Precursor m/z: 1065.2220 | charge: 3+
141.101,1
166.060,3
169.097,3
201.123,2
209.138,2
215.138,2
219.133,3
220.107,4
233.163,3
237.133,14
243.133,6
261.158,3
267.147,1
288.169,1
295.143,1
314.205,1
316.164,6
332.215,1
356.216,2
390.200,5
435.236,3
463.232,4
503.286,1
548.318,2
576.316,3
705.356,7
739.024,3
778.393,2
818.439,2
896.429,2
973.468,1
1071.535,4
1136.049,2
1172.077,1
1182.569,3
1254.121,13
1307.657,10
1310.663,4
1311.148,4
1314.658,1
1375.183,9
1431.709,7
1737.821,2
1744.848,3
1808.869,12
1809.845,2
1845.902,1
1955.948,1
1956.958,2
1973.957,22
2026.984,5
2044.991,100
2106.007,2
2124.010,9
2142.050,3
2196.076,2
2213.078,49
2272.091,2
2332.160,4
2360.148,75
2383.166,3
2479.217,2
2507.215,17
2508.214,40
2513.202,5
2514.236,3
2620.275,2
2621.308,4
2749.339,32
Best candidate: VHPTLGSGTAETRPPENTQAPAFFLELLSL (99%)
Modified residues: none
Elemental formula: C144H225N37O45
Mass error: -0.4 ppm
Cleavages seen: 16 of 29
Species: Homo sapiens
Measured neutral mass: 3192.644 Da
Fragment assignments: b20 at 2044.99, b23 at 2360.15, b22 at 2213.08, b24 iso1 at 2508.21, b26 at 2749.34, b19 at 1973.96, b24 at 2507.22, b2 at 237.13, b24 2+ at 1254.12, b13 at 1307.66, b21-H2O at 2124.01, b26 2+ at 1375.18, int. PAFFLE at 705.36, b27 2+ at 1431.71, int. PAF at 316.16, int. LE at 243.13, b20-H2O at 2026.98, int. FLE at 390.20, b21 2+ at 1071.54, int. PAFF at 463.23, a23 at 2332.16, b25 2+ at 1310.66, int. AP at 169.10, y2 at 219.13, b4 at 435.24, b21 at 2142.05, b17 at 1744.85, int. PAFFL at 576.32, int. FL at 261.16, int. FL-CO at 233.16, a2 at 209.14, b22-NH3 at 2196.08, y2-H2O at 201.12, b5 at 548.32, int. LEL at 356.22, a24 at 2479.22, b25 at 2620.28, b19-NH3 at 1956.96, int. TL at 215.14, y3-H2O at 314.21, int. FF at 295.14, y25-H2O 2+ at 1314.66, y3 at 332.22, int. AP-CO at 141.10, b18 at 1845.90, b23-NH3 2+ at 1172.08, int. FF-CO at 267.15, int. FLEL at 503.29, b19-H2O at 1955.95

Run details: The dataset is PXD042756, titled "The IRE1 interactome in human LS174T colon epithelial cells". In terms of species, the sample is from Homo sapiens. Conditions of this sample: strain: LS174T; material: colon epithelial cell line. Peptides were produced with trypsin as the protease. The instrument used was Q Exactive. Where isotope peaks gave a fragment's charge, it was converted to its singly charged m/z.